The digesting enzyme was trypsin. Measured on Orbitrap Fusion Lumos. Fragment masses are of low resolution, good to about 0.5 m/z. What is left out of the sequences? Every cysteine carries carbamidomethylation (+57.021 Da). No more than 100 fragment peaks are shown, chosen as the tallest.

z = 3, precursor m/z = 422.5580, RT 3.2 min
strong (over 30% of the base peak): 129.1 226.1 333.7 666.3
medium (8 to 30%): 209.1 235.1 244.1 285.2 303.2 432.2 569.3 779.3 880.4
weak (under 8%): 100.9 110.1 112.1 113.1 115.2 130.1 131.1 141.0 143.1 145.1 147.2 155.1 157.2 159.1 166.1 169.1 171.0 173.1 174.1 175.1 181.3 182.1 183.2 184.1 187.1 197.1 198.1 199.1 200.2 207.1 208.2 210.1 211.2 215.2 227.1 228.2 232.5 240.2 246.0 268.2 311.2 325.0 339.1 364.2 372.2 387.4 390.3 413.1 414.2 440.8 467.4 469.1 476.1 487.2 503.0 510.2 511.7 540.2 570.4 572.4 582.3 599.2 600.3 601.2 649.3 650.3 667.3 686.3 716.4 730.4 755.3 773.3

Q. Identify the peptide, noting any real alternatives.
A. DKAATLPHEQR
Est. probability: 0.98

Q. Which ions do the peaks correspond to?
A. 110.1 is imm(H), 175.1 is y1, 226.1 is b2-H2O, 235.1 is b5-H2O(2+), 244.1 is b2 or b5(2+), 285.2 is y2-H2O or y4(2+), 303.2 is y2, 333.7 is y5(2+), 390.3 is y6(2+), 414.2 is y3-H2O, 432.2 is y3, 440.8 is y7(2+), 487.2 is b5, 569.3 is y4, 570.4 is y4 iso1, 582.3 is b6-H2O, 666.3 is y5, 667.3 is y5 iso1, 779.3 is y6, 880.4 is y7

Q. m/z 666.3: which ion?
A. m/z 666.3 is due to y5, that is, the last 5 residues (PHEQR), charge 1+.